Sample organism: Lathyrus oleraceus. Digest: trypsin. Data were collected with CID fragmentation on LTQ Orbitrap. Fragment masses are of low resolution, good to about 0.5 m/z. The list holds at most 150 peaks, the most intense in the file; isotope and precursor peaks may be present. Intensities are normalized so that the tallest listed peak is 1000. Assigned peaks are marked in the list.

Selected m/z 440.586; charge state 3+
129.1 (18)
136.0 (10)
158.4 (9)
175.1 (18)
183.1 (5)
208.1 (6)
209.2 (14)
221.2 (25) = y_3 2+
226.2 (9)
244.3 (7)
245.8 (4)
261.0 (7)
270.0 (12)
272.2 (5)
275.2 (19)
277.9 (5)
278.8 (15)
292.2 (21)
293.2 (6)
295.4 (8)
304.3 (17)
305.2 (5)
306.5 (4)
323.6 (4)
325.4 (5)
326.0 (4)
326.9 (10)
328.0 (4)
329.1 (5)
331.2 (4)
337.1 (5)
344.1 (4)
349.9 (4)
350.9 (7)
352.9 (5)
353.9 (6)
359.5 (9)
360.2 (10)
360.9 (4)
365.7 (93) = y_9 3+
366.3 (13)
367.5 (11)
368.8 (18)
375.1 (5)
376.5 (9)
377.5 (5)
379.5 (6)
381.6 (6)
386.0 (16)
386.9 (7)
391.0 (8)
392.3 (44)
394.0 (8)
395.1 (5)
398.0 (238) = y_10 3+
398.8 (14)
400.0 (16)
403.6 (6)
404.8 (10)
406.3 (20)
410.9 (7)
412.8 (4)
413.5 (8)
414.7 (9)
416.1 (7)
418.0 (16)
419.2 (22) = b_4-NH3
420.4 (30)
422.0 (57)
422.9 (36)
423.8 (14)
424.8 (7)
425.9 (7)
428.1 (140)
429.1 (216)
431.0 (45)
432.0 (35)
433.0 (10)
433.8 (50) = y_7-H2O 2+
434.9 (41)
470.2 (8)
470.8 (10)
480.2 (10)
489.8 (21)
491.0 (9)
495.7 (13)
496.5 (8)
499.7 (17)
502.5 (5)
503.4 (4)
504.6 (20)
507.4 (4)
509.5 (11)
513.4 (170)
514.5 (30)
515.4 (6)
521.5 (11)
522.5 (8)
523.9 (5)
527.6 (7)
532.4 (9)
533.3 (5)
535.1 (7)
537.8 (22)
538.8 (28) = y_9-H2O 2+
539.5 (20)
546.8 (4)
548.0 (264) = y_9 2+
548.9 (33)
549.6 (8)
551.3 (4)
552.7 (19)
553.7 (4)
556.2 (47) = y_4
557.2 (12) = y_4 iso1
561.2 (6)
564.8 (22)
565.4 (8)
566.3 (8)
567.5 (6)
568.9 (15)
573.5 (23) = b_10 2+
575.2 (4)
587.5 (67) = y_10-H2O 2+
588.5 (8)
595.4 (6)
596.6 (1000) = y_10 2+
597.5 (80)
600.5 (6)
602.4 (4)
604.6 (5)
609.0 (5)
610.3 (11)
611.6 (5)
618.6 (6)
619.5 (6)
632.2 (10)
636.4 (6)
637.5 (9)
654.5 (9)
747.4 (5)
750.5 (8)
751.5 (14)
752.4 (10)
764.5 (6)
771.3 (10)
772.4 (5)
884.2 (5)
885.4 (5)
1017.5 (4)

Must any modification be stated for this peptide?
No, nothing to report.

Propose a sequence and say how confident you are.
KPPLISKDHER (confidence 99%)

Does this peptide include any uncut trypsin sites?
Uncut after K7; total 1.